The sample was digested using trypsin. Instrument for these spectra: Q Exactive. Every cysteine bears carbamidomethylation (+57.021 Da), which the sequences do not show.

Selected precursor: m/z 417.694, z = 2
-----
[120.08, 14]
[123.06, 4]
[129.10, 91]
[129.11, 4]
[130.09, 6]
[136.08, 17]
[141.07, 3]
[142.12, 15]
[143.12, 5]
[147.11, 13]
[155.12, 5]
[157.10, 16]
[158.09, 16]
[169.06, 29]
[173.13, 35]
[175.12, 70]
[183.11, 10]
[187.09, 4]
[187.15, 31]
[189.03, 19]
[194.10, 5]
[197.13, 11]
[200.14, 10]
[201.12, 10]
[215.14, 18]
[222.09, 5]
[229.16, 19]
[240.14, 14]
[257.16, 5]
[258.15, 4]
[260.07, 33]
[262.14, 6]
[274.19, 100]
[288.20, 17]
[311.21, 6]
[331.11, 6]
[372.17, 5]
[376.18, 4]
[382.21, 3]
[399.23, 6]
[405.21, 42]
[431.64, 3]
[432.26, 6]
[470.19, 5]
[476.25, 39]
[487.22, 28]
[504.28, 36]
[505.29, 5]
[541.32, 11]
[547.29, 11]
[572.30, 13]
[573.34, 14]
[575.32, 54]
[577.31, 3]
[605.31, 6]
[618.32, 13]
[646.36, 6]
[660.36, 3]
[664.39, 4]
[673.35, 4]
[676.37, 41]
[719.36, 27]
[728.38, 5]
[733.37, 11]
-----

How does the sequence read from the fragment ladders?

Precursor m/z = 417.694, charge = 2+, neutral mass = 833.373 Da.

With water plus a proton (19.018) as the starting point, the y ladder from the C-terminus reads:
y1 175.12: +156.10 = R
y3 405.21: +230.09 = a gap that fits E + T, or M + V (order open)
y4 504.28: +99.07 = V
y5 575.32: +71.04 = A
y6 646.36: +71.04 = A
Difference between MH+ and the last y ion: 188.02 = C(+57.02) with the terminal +27.99

b-ion series, N-terminus onward, starting at 1.007 (a proton):
b1 189.03: +188.02 = C(+57.02) with the terminal +27.99
b2 260.07: +71.04 = A
b3 331.11: +71.04 = A

Together the steps give (+27.99)-CAAV[230.09]R, with each open stretch written as its mass.

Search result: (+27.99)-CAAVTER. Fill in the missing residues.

230.09 Da is TE, whose residues add up to 230.090.
Calculated mass 833.370 Da; observed 833.373 Da.

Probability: 0.90
Fragment annotation: 129.11 imm(R); 158.09 y1-NH3; 175.12 y1; 189.03 b1; 260.07 b2; 331.11 b3; 405.21 y3; 504.28 y4; 575.32 y5; 646.36 y6